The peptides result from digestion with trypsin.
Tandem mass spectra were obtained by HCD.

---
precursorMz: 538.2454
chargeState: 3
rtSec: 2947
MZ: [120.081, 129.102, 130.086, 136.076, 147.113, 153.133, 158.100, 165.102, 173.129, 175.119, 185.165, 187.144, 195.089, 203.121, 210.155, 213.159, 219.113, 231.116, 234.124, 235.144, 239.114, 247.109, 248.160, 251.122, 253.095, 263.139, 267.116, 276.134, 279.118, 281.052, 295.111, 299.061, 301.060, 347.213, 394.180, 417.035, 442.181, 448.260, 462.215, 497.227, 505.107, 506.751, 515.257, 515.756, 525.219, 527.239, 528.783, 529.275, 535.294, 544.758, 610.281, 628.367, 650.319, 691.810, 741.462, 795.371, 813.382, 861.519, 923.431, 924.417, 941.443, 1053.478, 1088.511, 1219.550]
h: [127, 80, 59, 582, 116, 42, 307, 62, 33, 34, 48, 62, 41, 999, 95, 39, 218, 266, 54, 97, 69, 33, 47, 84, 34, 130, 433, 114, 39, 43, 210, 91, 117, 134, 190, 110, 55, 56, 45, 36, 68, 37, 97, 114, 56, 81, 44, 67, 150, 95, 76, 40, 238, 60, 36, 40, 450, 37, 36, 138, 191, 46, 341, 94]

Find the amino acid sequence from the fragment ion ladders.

Precursor at m/z 538.2454 and 3+, hence neutral mass 1611.714 Da.

y ions, from the C-terminus, starting at water plus a proton (19.018):
y1 153.133: +134.115 = K(+6.02)
y2 210.155: +57.022 = G
y3 347.213: +137.058 = H
y4 448.260: +101.047 = T
y5 535.294: +87.034 = S
y6 650.319: +115.025 = D
y7 813.382: +163.063 = Y
y8 941.443: +128.061 = Q
y9 1088.511: +147.068 = F
y10 1219.550: +131.039 = M
MH+ exceeds the last y ion by 393.17, corresponding to an unresolved gap

b series, read from the N-terminus, beginning at a proton (1.007):
b2 231.116: +230.109 = possibly E + T, or M + V (order not shown)
b3 394.180: +163.064 = Y
b4 525.219: +131.039 = M

From these steps alone: (230.109 Da)YMFQYDSTHGK(+6).

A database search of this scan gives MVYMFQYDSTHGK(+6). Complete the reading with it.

230.109 = MV (calculated 230.109)
Its calculated mass is 1611.716 Da, and the precursor gives 1611.714.

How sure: 0.99
Fragment matches:
ion	m/z
y1	153.133
y2	210.155
y3	347.213
y4	448.260
y5	535.294
y6	650.319
y7	813.382
y8	941.443
y9	1088.511
y9²⁺	544.758
y10	1219.550
y10²⁺	610.281
y11²⁺	691.810
b2	231.116
b3	394.180
b4	525.219
y7-H2O	795.371
y8-H2O	923.431
y8-NH3	924.417
y8-H2O²⁺	462.215
a2	203.121
a4	497.227
int(HG)	195.089
int(VY-CO)	235.144
int(TH)	239.114
int(MF-CO)	251.122
int(VY)	263.139
int(YM-CO)	267.116
int(FQ)	276.134
int(MF)	279.118
int(YM)	295.111
int(YMF)	442.181
imm. F	120.081
imm. Y	136.076